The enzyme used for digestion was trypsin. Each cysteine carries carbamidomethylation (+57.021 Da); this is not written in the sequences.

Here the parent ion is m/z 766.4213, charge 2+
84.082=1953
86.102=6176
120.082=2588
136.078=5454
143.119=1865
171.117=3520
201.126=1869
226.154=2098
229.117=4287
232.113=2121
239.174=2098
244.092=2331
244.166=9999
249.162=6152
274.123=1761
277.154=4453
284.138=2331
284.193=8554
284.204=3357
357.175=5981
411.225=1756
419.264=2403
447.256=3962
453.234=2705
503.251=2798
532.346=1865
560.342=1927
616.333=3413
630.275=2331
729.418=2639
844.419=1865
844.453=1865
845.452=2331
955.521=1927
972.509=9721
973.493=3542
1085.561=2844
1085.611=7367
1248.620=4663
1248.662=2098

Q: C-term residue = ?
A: Lysine (K).

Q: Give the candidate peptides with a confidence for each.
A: GLLYLQDILCVPK [near certain]

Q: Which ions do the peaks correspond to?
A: 136.078 = Imm-Y, 143.119 = a2, 226.154 = y2-H2O, 229.117 = internal-DI, 244.092 = internal-QD, 244.166 = y2, 277.154 = internal-LY, 284.193 = b3, 357.175 = internal-LQD, 419.264 = a4, 447.256 = b4, 503.251 = y4, 532.346 = a5, 560.342 = b5, 616.333 = y10-NH3²⁺, 729.418 = y6, 844.453 = y7, 972.509 = y8, 1085.611 = y9, 1248.662 = y10

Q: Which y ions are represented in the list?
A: y2, y4, y6, y7, y8, y9 and y10.

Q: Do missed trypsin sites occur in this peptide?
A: No.